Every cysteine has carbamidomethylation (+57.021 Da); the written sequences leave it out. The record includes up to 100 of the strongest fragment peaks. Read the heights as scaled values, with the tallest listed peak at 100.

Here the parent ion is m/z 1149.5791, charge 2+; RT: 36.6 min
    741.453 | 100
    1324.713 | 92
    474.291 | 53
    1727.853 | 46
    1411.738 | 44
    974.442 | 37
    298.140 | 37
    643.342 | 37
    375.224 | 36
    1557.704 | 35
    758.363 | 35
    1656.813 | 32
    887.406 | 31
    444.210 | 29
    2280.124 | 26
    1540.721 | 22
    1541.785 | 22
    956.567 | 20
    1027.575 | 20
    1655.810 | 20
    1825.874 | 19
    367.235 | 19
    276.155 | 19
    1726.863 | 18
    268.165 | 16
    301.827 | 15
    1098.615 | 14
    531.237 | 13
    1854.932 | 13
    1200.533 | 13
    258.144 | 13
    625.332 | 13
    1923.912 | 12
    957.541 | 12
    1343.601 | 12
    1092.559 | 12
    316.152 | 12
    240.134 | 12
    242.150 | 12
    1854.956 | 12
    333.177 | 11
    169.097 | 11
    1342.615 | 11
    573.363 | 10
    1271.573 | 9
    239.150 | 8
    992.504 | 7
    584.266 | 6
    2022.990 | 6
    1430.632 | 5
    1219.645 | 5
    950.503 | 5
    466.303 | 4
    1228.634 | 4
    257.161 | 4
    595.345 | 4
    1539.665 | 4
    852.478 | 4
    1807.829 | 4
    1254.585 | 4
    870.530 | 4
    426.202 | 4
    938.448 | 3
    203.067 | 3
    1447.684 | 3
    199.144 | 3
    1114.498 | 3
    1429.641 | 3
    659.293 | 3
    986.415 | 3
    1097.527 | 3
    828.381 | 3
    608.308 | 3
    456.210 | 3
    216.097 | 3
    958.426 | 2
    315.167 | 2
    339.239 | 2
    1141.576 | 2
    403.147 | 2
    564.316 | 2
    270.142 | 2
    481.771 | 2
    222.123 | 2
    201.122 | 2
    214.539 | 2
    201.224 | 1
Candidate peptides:
1. DSLQKADESPEAASQPAVVVEK [very strong]
Modifications: none
Chemical formula: C97H160N26O38
Calculated mass: 2297.1387 Da
Explained intensity: 73%
Cleavages seen: 17 of 21
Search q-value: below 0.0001
Fragment assignments:
  169.10 internal-PA
  199.14 internal-VV
  201.12 internal-SL
  203.07 b2
  216.10 internal-SQ
  242.15 internal-LQ
  257.16 internal-QK
  258.14 y2-H2O
  268.17 internal-PAV
  276.16 y2
  298.14 b3-H2O
  315.17 internal-KAD
  316.15 b3
  367.24 internal-PAVV
  375.22 y3
  403.15 internal-ADES
  426.20 b4-H2O
  444.21 b4
  456.21 internal-PEAAS
  466.30 internal-PAVVV
  474.29 y4
  573.36 y5
  584.27 internal-PEAASQ
  595.35 internal-PAVVVE
  625.33 b6-H2O
  643.34 b6
  741.45 y7
  758.36 b7
  852.48 y8-NH3
  887.41 b8
  974.44 b9
  1027.58 y10
  1098.62 y11
  1200.53 b11
  1271.57 b12
  1324.71 y13
  1342.62 b13
  1411.74 y14
  1429.64 b14
  1557.70 b15
  1655.81 y16
  1656.81 y16 M+1
  1726.86 y17
  1807.83 b18-NH3
  1854.96 y18
  1923.91 b19
  2022.99 b20

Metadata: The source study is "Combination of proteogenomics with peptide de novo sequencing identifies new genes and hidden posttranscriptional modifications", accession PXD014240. Species of origin: Sordaria macrospora. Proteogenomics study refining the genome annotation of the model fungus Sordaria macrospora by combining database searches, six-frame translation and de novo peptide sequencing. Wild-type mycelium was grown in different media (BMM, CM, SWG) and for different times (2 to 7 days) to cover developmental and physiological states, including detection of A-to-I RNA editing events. Proteolysis: trypsin.